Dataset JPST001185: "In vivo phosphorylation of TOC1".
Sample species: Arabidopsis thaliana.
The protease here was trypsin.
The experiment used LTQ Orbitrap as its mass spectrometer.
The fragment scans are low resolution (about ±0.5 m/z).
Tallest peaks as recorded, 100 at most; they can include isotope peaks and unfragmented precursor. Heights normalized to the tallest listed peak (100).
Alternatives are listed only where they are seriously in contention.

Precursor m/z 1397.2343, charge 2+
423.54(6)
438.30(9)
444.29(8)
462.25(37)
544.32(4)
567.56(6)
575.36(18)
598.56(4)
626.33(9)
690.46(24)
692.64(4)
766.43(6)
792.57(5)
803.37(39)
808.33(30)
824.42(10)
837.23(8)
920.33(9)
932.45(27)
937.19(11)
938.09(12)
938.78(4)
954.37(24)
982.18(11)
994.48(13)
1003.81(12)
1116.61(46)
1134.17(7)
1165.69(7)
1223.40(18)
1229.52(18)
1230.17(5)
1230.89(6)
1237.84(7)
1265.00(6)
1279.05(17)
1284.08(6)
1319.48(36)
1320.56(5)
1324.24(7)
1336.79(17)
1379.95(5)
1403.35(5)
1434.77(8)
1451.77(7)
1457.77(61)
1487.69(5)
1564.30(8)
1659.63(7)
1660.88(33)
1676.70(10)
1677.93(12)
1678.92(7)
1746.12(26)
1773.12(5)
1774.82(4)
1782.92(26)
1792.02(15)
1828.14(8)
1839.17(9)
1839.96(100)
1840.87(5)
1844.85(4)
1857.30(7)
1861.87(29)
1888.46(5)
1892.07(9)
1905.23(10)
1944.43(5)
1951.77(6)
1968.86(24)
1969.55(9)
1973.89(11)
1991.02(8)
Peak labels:
462.25: y4
575.36: y5
690.46: y6
803.37: y7
932.45: y8
1116.61: y10
1229.52: y11
1457.77: y13
1782.92: y16
1839.96: y17
920.33: y17^2+
1968.86: y18
1134.17: y21^2+
954.37: b9
1223.40: b12
1336.79: b13
1451.77: b14
1677.93: b16
1861.87: b18
1991.02: b19
444.29: y4-18
438.30: b4-18
808.33: b8-17
994.48: b10-17
1319.48: b13-17
1434.77: b14-17
1660.88: b16-17
1844.85: b18-17
1973.89: b19-17
1320.56: b13-17 isotope
1678.92: b16 isotope
1840.87: y17 isotope
Match: QVIDALNAEGPDIDIILAEIDLPM[Oxidation]AK
ID confidence: 98%
Mods: oxidation on M24
Elemental formula: C123H205N29O42S
Explained intensity: 68%
Precursor neutral mass: 2792.454 Da
Stretches of unproven order: Q1-A5, L6-A8, P11-D12, L17-A18, P23-K26